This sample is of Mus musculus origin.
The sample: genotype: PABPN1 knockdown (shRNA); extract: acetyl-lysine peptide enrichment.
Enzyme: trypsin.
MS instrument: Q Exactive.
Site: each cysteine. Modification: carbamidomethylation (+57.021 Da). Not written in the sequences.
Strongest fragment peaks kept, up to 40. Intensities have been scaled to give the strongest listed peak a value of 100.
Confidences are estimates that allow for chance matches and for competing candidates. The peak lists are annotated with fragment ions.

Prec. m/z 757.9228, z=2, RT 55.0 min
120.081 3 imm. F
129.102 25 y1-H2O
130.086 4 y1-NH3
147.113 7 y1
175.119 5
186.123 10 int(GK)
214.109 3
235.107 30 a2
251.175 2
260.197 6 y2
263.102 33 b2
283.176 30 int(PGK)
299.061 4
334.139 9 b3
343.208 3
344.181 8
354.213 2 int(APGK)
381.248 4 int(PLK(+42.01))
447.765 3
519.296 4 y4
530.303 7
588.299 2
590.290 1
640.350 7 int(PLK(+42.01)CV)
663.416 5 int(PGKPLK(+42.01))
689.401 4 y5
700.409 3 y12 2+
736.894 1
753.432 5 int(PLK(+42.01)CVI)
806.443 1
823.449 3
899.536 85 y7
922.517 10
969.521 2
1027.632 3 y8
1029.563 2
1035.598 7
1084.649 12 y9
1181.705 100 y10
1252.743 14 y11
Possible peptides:
* DFAPGKPLK(+42.01)CVIK - 0.99
Calculated monoisotopic mass: 1513.8327 Da; Bonds covered: 10 of 12; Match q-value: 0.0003; Protein: Aconitate hydratase, mitochondrial (Aco2, Q99KI0); Observed mass: 1513.831 Da